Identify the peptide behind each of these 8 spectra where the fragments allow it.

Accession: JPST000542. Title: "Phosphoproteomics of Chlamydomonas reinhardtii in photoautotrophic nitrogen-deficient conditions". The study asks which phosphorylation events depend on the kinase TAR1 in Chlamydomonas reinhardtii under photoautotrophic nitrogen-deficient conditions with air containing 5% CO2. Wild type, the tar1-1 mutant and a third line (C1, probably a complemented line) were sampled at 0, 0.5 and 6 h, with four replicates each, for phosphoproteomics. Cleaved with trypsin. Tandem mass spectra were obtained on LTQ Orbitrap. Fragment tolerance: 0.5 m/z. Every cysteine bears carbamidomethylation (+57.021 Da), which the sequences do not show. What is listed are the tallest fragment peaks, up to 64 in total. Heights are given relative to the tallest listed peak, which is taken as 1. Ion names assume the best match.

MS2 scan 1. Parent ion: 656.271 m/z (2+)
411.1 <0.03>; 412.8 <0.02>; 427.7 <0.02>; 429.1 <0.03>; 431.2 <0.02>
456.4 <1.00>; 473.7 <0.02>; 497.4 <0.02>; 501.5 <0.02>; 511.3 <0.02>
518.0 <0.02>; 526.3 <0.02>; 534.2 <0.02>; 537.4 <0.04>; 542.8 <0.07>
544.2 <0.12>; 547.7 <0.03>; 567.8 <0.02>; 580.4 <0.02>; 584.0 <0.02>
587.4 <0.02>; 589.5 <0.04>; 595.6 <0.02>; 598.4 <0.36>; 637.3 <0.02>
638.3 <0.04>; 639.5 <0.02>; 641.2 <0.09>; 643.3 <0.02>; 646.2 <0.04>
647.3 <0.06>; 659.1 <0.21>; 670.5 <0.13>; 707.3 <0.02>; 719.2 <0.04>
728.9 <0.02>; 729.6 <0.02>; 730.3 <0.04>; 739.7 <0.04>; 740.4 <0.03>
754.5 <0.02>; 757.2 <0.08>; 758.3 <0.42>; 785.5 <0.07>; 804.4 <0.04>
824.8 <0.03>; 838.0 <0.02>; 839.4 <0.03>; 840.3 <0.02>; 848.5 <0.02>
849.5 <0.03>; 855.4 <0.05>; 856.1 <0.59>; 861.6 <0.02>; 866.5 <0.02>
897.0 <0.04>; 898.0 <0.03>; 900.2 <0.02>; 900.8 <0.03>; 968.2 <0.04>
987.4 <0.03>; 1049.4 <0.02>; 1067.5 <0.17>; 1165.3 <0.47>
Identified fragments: y4 at 456.4, b7 at 856.1, b10 at 1165.3, b7-98 at 758.3, b6-98 at 659.1, y9 or b10-98 at 1067.5, y6 at 670.5, b5-98 at 544.2, b6 at 757.2, y7 at 785.5, prec-18^2 at 647.3, b8-98 at 855.4, y5-18 at 537.4, b4-98 at 429.1
Best hit: (+42.01)-SDS(+79.97)DDDVPLVK (0.60); (+42.01)-S(+79.97)DSDDDVPLVK (0.35)
These differ only in where the modification sits.

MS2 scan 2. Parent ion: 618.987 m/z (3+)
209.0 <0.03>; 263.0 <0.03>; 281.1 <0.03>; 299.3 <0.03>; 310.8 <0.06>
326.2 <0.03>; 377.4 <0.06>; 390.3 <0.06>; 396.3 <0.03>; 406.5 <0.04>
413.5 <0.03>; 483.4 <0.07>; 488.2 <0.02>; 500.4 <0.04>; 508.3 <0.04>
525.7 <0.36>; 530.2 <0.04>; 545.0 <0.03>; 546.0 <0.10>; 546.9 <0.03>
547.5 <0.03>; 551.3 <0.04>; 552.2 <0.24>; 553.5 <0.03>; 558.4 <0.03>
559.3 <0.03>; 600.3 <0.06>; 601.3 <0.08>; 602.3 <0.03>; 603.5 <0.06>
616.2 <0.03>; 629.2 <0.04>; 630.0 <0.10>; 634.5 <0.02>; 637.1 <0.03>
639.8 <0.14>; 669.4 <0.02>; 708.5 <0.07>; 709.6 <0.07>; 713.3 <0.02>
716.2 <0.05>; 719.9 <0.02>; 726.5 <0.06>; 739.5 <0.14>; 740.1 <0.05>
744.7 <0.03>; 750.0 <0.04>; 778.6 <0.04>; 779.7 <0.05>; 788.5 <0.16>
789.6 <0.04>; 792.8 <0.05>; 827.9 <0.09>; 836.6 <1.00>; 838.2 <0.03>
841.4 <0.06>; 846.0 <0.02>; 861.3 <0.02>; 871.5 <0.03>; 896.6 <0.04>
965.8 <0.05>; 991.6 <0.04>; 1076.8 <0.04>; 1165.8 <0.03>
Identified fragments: b11-98^2 at 525.7, y12^2 at 639.8, y14^2 at 739.5, b12-18^2 at 601.3, y6 at 708.5, y9 at 965.8, y4 at 500.4, b10 at 1076.8, y10^2 at 547.5
Best hit: LS(+79.97)PSLLAQSVAAHLPDR (0.85); LSPS(+79.97)LLAQSVAAHLPDR (0.15)
These differ only in where the modification sits.
Mods: phosphorylation on S2

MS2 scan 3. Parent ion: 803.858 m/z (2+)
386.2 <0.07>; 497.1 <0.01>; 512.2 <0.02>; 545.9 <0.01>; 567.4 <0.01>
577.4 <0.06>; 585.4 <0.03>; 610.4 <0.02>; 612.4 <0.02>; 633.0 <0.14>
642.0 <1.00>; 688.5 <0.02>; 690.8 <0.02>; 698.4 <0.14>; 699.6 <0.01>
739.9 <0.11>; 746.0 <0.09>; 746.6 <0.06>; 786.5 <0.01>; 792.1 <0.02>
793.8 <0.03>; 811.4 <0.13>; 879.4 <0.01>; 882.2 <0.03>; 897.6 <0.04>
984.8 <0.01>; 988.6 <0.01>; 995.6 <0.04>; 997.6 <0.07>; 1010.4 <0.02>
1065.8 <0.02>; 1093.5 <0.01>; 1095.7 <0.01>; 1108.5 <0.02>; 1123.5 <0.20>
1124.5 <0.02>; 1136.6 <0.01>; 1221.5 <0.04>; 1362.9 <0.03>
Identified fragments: y12^2 at 642.0, b10-98 at 1123.5, y12-18^2 at 633.0, y7 at 698.4, b7-98 at 811.4, y4 at 386.2, y10 at 997.6, y11^2 at 577.4, b10 at 1221.5, b9-98 at 995.6, b13-98 at 1362.9, b8-98 at 882.2, b10-98+i at 1124.5, b4-98 at 512.2, y7+i at 699.6, b9 at 1093.5
Best hit: (+42.01)-S(+79.97)DERPSDALQPAAK (0.99)
Mods: acetylation on the N-terminus and phosphorylation on S1 | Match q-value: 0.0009

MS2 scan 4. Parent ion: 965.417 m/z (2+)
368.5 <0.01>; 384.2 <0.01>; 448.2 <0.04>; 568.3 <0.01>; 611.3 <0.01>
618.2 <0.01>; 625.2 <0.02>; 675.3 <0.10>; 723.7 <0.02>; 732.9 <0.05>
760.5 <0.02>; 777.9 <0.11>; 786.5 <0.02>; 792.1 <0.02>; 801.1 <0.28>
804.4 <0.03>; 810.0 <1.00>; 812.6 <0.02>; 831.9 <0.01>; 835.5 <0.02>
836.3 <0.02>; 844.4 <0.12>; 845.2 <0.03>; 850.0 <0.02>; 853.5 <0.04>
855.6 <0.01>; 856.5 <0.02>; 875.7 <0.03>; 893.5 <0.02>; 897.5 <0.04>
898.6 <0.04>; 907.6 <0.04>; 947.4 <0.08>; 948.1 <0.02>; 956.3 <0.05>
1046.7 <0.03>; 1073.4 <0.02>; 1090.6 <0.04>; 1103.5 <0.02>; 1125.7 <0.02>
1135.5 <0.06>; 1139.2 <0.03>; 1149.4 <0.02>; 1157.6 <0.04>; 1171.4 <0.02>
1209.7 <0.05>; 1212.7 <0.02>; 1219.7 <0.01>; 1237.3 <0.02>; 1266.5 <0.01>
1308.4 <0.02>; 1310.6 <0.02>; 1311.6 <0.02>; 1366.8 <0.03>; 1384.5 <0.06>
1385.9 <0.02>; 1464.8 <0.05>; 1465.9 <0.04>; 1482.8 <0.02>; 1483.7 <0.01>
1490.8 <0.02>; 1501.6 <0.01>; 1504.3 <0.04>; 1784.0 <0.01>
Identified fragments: y16^2 at 810.0, y16-18^2 at 801.1, y17-98^2 at 844.4, y7 at 675.3, b15-98 at 1384.5, y14^2 at 732.9, y11 at 1209.7, b12-98 at 1157.6, y10 at 1046.7, y8 at 804.4, y17^2 at 893.5, y12 at 1310.6, y12+i at 1311.6
Best hit: SGS(+79.97)PGPGTYELEGGLGPM(+15.99)K (0.85); S(+79.97)GSPGPGTYELEGGLGPM(+15.99)K (0.15)
These differ only in where the modification sits.
Mods: phosphorylation on S3 and oxidation on M18

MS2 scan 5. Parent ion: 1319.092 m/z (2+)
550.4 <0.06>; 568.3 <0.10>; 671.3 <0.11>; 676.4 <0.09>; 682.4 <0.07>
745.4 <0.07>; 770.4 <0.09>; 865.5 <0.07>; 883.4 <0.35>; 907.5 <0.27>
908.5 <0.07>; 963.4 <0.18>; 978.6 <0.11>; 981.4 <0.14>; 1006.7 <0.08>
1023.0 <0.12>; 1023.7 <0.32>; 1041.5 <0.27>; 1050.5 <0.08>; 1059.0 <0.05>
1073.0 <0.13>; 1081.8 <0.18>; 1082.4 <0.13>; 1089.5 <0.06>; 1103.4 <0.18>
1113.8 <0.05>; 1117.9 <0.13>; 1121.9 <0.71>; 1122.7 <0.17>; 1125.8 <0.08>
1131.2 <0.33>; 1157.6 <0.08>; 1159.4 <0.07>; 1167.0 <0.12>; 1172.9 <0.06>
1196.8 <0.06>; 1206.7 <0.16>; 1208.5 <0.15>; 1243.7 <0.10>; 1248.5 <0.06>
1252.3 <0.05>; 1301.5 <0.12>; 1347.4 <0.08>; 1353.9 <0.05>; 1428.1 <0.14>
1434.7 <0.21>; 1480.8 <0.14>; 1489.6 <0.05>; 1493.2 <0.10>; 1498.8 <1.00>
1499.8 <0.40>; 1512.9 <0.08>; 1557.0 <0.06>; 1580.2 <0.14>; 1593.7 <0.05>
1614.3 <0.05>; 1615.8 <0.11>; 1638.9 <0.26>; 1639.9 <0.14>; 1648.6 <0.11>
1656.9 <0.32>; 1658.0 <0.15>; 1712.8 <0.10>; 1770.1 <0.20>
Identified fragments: y12 at 1498.8, y12+i at 1499.8, b9-98 at 883.4, y19^2 at 1131.2, y14 at 1656.9, y7 at 907.5, b11-98 at 1041.5, y14-18 at 1638.9, y15 at 1770.1, b9-18 at 963.4, y14+i at 1658.0, y14-18+i at 1639.9, y12-18 at 1480.8, b9 at 981.4, y19-98^2 or y18^2 at 1082.4, y20-98^2 at 1117.9, y8 at 978.6, b7-98 at 671.3, b16-18 at 1712.8, y4 at 568.3, b8-98 at 770.4, b14 at 1512.9, y9 at 1125.8, y7+i at 908.5, y4-18 at 550.4
Best hit: GFTAPQS(+79.97)VLGTPEFM(+15.99)APELYEEK (0.95)
Mods: phosphorylation on S7 and oxidation on M15

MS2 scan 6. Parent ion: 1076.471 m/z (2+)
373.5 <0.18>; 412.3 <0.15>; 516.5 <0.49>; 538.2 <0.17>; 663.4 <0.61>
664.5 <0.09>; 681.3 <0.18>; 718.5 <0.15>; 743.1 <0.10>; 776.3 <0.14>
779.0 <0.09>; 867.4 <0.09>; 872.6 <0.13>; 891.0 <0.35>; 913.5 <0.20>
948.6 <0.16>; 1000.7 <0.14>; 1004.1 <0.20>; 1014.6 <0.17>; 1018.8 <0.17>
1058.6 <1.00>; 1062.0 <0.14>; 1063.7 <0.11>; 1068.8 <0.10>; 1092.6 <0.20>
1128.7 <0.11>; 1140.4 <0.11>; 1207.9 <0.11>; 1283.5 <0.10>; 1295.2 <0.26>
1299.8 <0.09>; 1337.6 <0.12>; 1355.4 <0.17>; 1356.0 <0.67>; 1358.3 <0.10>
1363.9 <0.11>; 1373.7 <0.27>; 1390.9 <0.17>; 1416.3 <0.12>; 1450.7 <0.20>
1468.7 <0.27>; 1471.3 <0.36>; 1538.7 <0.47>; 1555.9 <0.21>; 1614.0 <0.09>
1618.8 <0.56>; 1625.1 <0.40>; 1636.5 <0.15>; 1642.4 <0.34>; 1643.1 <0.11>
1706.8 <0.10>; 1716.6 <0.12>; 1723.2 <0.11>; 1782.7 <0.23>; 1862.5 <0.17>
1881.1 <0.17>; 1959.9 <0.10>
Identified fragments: y13 at 1356.0, y5 at 663.4, b17-18 at 1618.8, y4 at 516.5, b17-98 at 1538.7, y14 at 1468.7, y15 at 1555.9, b19 at 1881.1, b5-98 at 412.3, y16 at 1643.1, b20-18 at 1959.9, y5+i at 664.5, y7 at 867.4
Best hit: S(+79.97)ADGVSSLGTGGTDGFFPFPR (0.35); SADGVS(+79.97)SLGTGGTDGFFPFPR (0.25); SADGVSS(+79.97)LGTGGTDGFFPFPR (0.20); SADGVSSLGT(+79.97)GGTDGFFPFPR (0.05)
These differ only in where the modification sits.

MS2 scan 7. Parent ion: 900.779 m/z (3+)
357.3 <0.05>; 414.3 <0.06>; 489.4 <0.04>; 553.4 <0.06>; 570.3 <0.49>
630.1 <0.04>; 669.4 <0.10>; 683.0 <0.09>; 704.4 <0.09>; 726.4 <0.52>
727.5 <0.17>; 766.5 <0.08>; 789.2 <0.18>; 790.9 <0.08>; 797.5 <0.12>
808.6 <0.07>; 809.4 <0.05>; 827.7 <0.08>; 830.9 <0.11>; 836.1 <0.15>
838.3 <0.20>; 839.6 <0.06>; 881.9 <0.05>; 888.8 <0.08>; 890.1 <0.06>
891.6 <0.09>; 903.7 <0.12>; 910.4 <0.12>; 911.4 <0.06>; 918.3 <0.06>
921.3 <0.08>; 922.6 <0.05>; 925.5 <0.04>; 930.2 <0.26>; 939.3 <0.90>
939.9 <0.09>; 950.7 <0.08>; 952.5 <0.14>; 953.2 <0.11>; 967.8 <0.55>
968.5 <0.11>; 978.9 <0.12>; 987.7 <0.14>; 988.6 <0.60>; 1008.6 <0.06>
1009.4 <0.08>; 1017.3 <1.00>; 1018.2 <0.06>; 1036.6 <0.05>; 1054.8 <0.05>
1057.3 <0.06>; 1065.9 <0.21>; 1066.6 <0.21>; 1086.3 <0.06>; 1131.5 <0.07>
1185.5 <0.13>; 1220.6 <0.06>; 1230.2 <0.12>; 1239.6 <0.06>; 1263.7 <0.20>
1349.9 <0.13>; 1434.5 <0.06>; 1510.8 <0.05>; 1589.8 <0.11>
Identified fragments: b20-98^2 at 1017.3, b18-98^2 at 939.3, b19-98^2 at 967.8, y8 at 726.4, y6 at 570.3, b21-98^2 or b20^2 at 1065.9, b25^2 at 1263.7, y8+i at 727.5, b18^2 at 987.7, b17^2 at 952.5, b23^2 at 1185.5, y9 at 797.5, b17-98^2 at 903.7, y10 or b8 at 910.4, y7 at 669.4, b13-98^2 at 683.0, b14-18^2 at 766.5, y6-17 at 553.4, y21^2 at 1086.3, y13-18 at 1220.6, b9-98 at 925.5
Best hit: AGS(+79.97)FSRGS(+79.97)LPTQLSQILAGVPAAGVR (0.35); AGSFS(+79.97)RGS(+79.97)LPTQLSQILAGVPAAGVR (0.25); AGS(+79.97)FSRGSLPTQLS(+79.97)QILAGVPAAGVR (0.05); AGS(+79.97)FSRGSLPT(+79.97)QLSQILAGVPAAGVR (0.05); something else (0.30)
These differ only in where the modification sits.

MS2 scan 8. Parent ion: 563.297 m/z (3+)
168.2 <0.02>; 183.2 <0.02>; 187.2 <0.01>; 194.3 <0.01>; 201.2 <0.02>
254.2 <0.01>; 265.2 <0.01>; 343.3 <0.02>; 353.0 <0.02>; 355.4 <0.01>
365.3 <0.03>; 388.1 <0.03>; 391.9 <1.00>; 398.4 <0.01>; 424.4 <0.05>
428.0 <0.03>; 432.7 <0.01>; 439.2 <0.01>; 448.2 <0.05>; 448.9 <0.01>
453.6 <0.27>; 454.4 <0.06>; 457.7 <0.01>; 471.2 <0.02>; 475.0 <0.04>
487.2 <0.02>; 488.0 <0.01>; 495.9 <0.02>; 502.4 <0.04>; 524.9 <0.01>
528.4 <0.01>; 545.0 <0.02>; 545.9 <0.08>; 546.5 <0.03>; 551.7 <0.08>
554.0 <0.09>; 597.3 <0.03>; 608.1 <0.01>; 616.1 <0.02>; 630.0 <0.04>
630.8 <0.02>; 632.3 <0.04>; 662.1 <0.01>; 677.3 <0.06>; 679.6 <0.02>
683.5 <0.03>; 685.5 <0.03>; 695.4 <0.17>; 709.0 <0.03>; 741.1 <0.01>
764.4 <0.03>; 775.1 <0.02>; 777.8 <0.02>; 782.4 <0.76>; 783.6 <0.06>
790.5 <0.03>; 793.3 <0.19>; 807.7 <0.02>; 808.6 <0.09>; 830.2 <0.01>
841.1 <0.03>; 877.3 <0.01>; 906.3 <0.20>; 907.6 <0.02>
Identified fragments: y7^2 at 391.9, y7 at 782.4, b9^2 or b10-98^2 at 453.6, b9 at 906.3, b8 at 793.3, b8-98 at 695.4, b9-98 at 808.6, y7+i at 783.6, y8^2 at 448.2, y12^2 at 632.3, y6 at 685.5, y7-18 at 764.4
Best hit: SVS(+79.97)APASLLPPAQTLR (0.70); S(+79.97)VSAPASLLPPAQTLR (0.20)
These differ only in where the modification sits.